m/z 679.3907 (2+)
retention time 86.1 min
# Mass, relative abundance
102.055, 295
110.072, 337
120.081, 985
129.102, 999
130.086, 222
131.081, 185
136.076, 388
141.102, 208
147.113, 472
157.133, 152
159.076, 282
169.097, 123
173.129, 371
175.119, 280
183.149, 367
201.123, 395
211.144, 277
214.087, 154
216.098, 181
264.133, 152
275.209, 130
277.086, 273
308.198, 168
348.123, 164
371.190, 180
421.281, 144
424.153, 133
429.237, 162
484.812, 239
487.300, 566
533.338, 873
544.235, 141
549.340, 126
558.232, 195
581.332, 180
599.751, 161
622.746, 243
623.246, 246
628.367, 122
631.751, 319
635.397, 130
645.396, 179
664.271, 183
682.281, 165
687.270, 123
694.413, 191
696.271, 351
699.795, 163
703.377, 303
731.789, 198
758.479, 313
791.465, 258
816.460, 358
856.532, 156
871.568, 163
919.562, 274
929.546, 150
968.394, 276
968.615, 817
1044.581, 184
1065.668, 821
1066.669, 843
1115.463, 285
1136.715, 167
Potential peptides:
* SLLDILTDPSKR: 90%
Mods: none
Molecular formula: C59H104N16O20
Precursor mass error: +4.1 ppm
Intensity explained: 15%
Backbone bonds with an ion: 7 of 11
Protein match: Mediator of RNA polymerase II transcription subunit 15 (MED15, Q96RN5)
Location: 568-579
Taxon: Homo sapiens
Neutral mass: 1356.767 Da
Residues the ladder does not order: S1-L2, T7-D8, P9-K11
Ion assignments: 487.300 is y4; 201.123 is b2; 173.129 is a2; 816.460 is y7; 703.377 is y6; 175.119 is y1; 1044.581 is y9; 429.237 is b4; 929.546 is y8

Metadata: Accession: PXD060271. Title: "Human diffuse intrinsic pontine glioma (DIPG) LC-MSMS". Derived from Homo sapiens. Peptides were generated by digestion with trypsin. MS2 spectra: HCD, acquired on Q Exactive HF.